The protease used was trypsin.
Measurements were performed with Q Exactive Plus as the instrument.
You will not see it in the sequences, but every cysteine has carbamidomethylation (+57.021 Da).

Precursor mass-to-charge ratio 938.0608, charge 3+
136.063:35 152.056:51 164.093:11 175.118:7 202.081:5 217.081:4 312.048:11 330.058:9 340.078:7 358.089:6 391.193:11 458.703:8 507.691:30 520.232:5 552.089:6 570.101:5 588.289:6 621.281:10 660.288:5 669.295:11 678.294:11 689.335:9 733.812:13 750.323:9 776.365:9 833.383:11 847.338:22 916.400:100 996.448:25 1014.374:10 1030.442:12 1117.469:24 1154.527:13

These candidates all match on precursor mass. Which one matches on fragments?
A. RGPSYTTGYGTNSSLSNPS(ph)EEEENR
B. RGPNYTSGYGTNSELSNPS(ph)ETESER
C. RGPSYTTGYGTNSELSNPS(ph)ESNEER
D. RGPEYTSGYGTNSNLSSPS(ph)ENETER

RGPNYTSGYGTNSELSNPS(ph)ETESER, labeled B. Tally of matched b and y ions: 1 for A, 14 for B, 1 for C and 1 for D.

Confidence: near certain, 98%
Matched peaks:
ion	m/z
y1	175.118
y3	391.193
y4	520.232
y5	621.281
y6	750.323
y8	1014.374
y8 2+	507.691
b5	588.289
b6	689.335
b7	776.365
b8	833.383
b9	996.448
b11	1154.527
b13 2+	678.294
y8-H3PO4	916.400
y8-H3PO4 2+	458.703
y9-H3PO4	1030.442
y10-H3PO4	1117.469
b13-H2O 2+	669.295
b14-H2O 2+	733.812
int NS	202.081
int SE	217.081